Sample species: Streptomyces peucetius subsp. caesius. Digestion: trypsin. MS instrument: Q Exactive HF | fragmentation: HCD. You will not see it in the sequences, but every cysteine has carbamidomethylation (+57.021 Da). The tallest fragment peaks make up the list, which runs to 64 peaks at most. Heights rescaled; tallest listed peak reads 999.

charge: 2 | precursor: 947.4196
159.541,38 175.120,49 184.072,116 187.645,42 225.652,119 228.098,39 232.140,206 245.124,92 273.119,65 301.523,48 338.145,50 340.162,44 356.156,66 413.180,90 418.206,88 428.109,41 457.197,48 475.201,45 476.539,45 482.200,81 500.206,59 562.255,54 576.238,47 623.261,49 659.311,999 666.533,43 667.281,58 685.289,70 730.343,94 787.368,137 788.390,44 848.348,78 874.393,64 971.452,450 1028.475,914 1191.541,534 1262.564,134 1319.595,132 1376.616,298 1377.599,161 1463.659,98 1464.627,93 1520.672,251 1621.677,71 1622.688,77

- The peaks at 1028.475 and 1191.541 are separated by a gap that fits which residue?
  For a gap of 163.066, the match is tyrosine (Y), with residue mass 163.063.

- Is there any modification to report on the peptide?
  No, nothing to report.

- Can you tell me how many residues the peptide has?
  Residues: 23.

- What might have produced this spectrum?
  1) GSGATGSGGAYGPSGAPGSGEGR (prob. 99%)

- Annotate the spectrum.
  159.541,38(none) 175.120,49(y1) 184.072,116(b3-H2O) 187.645,42(none) 225.652,119(none) 228.098,39(none) 232.140,206(y2) 245.124,92(a4) 273.119,65(b4) 301.523,48(none) 338.145,50(none) 340.162,44(none) 356.156,66(b5-H2O) 413.180,90(b6-H2O) 418.206,88(y4) 428.109,41(none) 457.197,48(none) 475.201,45(none) 476.539,45(none) 482.200,81(none) 500.206,59(b7-H2O) 562.255,54(y6) 576.238,47(none) 623.261,49(none) 659.311,999(y7) 666.533,43(none) 667.281,58(none) 685.289,70(b10-H2O) 730.343,94(y8) 787.368,137(y9) 788.390,44(none) 848.348,78(b11-H2O) 874.393,64(y10) 971.452,450(y11) 1028.475,914(y12) 1191.541,534(y13) 1262.564,134(y14) 1319.595,132(y15) 1376.616,298(y16) 1377.599,161(none) 1463.659,98(y17) 1464.627,93(none) 1520.672,251(y18) 1621.677,71(none) 1622.688,77(none)

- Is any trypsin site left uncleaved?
  There are none.

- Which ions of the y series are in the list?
  y1, y2, y4, y6, y7, y8, y9, y10, y11, y12, y13, y14, y15, y16, y17 and y18.

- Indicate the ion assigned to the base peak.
  The peak at m/z 659.311 is assigned to y7, which represents the last 7 residues (PGSGEGR), charge 1+.

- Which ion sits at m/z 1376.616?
  It is y16 at m/z 1376.616: the last 16 residues (GGAYGPSGAPGSGEGR), charge 1+.